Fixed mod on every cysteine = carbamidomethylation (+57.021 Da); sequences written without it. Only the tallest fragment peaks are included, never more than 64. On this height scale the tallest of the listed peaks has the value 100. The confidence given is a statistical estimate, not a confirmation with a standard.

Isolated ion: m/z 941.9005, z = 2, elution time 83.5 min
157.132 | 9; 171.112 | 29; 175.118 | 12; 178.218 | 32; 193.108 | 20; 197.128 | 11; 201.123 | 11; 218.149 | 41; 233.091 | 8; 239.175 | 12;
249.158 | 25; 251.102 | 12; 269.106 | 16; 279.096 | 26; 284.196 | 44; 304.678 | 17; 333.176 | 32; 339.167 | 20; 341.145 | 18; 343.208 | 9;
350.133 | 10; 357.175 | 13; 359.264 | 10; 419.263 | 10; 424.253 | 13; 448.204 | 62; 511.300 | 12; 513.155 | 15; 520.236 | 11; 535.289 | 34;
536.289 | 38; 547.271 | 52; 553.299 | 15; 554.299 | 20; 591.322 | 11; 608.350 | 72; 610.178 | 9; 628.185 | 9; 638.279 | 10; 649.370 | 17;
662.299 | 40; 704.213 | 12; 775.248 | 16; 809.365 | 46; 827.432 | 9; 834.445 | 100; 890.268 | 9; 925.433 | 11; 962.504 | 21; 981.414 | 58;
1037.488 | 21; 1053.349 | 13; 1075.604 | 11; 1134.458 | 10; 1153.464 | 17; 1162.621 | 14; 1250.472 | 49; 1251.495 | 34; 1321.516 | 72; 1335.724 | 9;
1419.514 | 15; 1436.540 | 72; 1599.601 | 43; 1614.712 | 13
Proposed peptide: LGIYDAD[Dehydrated]GDGDFDVDDAK, probable
PTMs: dehydration on D7
Molecular formula: C81H115N19O33
Mass error: -2.1 ppm
Cleavages seen: 13 of 17
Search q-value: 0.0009
Ions assigned:
- y13, 1321.516
- y14, 1436.540
- y4, 448.204
- y9, 981.414
- y5, 547.271
- y12, 1250.472
- y7, 809.365
- b3, 284.196
- y15, 1599.601
- y2, 218.149
- y6, 662.299
- y3, 333.176
- b2, 171.112
- internal YD, 279.096
- y11, 1153.464
- y14-17, 1419.514
- internal YD-28, 251.102
- y2-17, 201.123
- internal YDA, 350.133

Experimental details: Source organism: Homo sapiens. The sample: material: retinal pigment epithelium, organelle-enriched fraction; clinical group: no AMD (Minnesota Grading System stage 1). Proteins were digested with trypsin. Measured on Orbitrap Fusion Lumos.